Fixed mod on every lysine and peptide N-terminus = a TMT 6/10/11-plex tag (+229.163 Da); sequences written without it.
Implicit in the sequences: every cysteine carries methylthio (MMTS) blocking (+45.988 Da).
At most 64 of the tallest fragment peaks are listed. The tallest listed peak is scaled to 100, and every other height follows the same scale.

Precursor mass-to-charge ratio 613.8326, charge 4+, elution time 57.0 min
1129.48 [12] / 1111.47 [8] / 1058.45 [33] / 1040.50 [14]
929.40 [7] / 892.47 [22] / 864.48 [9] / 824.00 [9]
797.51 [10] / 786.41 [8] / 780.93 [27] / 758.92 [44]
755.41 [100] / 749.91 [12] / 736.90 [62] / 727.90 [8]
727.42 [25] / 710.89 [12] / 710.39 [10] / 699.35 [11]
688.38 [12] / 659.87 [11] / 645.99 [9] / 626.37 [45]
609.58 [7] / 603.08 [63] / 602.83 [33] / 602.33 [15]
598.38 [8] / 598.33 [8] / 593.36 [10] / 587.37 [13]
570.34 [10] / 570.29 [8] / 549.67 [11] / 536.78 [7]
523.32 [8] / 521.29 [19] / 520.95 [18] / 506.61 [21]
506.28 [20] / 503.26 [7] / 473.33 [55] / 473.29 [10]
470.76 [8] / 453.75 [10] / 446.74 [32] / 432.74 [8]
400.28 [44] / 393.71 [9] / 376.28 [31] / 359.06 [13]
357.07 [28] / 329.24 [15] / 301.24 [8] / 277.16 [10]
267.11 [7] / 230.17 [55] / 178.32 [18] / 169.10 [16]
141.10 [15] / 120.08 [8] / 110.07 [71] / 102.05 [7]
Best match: VAPEEHPTLLTEAPLNPK with a calcium ion in place of two protons (+37.947 Da); the site is not settled
Certainty: fairly high
Observed mass: 2451.301 Da
Interpreted peaks: 376.28 is y1, 473.33 is y2, 587.37 is y3, 797.51 is y5, 780.93 is y12^2, 329.24 is b1, 400.28 is b2, 626.37 is b4, 755.41 is b5, 892.47 is b6, 446.74 is b6^2, 602.33 is b9^2, 570.34 is y3-NH3, 536.78 is b8-H2O^2, 301.24 is a1, 598.38 is a4, 727.42 is a5, 864.48 is a6, 609.58 is precursor-NH3^4, 102.05 is immonium E, 110.07 is immonium H, 230.17 is whole tag

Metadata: The biological material was derived from Mus musculus. The protease here was trypsin. The peptides were measured on Orbitrap Fusion Lumos.